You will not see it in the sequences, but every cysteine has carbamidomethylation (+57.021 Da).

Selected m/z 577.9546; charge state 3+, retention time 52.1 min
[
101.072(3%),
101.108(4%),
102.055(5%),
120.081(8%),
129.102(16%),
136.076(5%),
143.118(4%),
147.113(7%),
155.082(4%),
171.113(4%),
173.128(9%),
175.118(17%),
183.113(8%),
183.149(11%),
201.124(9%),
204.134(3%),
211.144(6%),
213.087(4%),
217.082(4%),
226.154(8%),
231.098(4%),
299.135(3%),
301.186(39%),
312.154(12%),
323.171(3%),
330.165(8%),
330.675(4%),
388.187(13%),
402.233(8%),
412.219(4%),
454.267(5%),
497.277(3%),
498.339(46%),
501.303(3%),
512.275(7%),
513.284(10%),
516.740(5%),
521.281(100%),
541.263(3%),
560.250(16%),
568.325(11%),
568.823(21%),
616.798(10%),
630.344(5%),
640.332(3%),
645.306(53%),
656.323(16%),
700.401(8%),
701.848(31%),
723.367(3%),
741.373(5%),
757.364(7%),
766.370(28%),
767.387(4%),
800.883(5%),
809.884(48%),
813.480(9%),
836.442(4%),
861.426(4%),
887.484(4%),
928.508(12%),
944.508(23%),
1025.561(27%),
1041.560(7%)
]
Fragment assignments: 175.118 (y1 +R), 330.675 (y5^2+), 388.187 (y6^2+ +D), 516.740 (y9^2+ +AAD), 560.250 (y10^2+ +S), 616.798 (y11^2+ +L), 645.306 (y12^2+ +G), 701.848 (y13^2+ +L), 766.370 (y14^2+ +E), 809.884 (y15^2+ +S), 201.124 (b2 +IS), 330.165 (b3 +E), 757.364 (y6-18), 800.883 (y15-18^2+), 183.113 (b2-18), 312.154 (b3-18), 173.128 (a2), 102.055 (imm E)
Best candidate: ISELGLSAADDREAER
Confidence: confident
Chemical formula: C70H118N22O29
Cleavages seen: 10 of 15
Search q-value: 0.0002
Source protein: Phosphatidic acid phosphatase type 2/haloperoxidase domain-containing protein (AXG93_909s1160, A0A176VHM0)
Taxon: Marchantia polymorpha
Precursor neutral mass: 1730.842 Da
Order taken from the database: A8-D10, R12-E15
Further peaks fit a co-eluting peptide: KPDLSDPILR, 2+, precursor 577.33. Ions: 226.154 (b2), 454.267 (b4), 498.339 (y4), 656.323 (b6), 700.401 (y6), 813.480 (y7), 928.508 (y8), 1025.561 (y9)

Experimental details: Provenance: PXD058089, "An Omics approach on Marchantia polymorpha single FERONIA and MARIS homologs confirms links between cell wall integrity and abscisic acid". Sample origin: Marchantia polymorpha. Sample details: run type: fraction series; material: thallus with rhizoids; pooled conditions: Tak-1, Tak-2, Mpfer-1, Mpmri-1; extract: strong cation exchange fractionation; fraction: SCX fraction 7. The peptides come from proteins digested with trypsin. Peptides were fragmented with HCD and the spectra were recorded on Q Exactive Plus.